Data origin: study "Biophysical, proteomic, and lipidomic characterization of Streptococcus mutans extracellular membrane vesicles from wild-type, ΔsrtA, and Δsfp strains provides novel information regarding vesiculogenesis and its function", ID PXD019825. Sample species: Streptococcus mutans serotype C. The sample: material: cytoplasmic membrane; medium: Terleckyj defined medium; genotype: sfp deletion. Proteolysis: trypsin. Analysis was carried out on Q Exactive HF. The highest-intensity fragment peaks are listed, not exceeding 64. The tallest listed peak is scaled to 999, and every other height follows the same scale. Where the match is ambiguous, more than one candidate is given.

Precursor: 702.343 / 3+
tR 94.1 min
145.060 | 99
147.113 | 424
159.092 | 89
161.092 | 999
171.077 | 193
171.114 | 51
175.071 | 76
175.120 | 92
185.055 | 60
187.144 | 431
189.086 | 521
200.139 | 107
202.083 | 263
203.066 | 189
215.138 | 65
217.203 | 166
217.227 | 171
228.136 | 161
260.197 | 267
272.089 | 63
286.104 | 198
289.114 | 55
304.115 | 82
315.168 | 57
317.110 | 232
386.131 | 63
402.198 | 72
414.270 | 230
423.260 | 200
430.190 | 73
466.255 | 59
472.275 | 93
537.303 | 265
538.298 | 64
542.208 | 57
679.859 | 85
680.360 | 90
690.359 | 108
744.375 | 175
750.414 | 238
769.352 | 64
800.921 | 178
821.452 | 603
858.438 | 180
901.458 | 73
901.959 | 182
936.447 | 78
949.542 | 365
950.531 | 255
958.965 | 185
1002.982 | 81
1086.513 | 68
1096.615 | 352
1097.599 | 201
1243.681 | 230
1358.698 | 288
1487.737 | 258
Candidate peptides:
1) TSDSNLEDFFKANVNYIK: high, 99%
Modified residues: none
Intensity explained: 70%
Bonds covered: 14 of 17
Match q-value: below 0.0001
From protein: Valine--tRNA ligase (valS, Q8DSL1)
Residues: 758-775
Species: Streptococcus mutans
Labelled peaks:
147.11 y1
161.09 a2
171.08 b2-H2O
175.07 internal-SD-CO
185.06 internal-SD-H2O
189.09 b2
200.14 internal-KA
202.08 internal-SN
203.07 internal-SD
228.14 internal-NL
260.20 y2
286.10 b3-H2O
304.12 b3
315.17 internal-SNL
317.11 internal-DSN
423.26 y3
430.19 internal-DSNL
537.30 y4
679.86 y11++
680.36 y11++ isotope
744.38 y12++
750.41 y6
800.92 y13++
821.45 y7
901.46 y15++
949.54 y8
958.97 y16++
1096.62 y9
1243.68 y10
1358.70 y11
1487.74 y12